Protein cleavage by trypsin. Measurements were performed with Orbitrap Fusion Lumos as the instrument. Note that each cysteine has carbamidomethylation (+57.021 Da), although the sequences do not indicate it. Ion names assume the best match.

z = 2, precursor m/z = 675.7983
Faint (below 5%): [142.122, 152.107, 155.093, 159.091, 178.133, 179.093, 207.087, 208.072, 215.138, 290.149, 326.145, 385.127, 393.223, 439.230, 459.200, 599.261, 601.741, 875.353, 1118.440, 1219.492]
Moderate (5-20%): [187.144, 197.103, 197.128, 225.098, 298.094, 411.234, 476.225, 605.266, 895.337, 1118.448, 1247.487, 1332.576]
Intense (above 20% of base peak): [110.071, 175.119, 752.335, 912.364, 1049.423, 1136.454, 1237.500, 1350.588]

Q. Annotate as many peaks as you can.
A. y1 = 175.119, y3 = 476.225, y4 = 605.266, y5 = 752.335, y6 = 912.364, y7 = 1049.423, y8 = 1136.454, y9 = 1237.500, b2 = 215.138, b4 = 439.230, b5 = 599.261, y3-NH3 = 459.200, y6-NH3 = 895.337, y8-H2O = 1118.448, y9-H2O = 1219.492, b2-H2O = 197.128, a2 = 187.144, a4 = 411.234, p = 1350.588, internal SH-CO = 197.103, internal SH-H2O = 207.087, internal SH = 225.098, internal HC = 298.094, internal TSH = 326.145, internal SHC = 385.127, immonium H = 110.071, immonium W = 159.091

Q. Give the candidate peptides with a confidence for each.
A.
#1 LTSHCFEWDR: 99%

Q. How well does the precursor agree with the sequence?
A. Against the calculated m/z of 675.7984, the error is -0.2 ppm.

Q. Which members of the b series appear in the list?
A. b2, b4 and b5.

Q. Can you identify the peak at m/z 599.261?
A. The peak at m/z 599.261 is b5: the first 5 residues (LTSHC), charge 1+.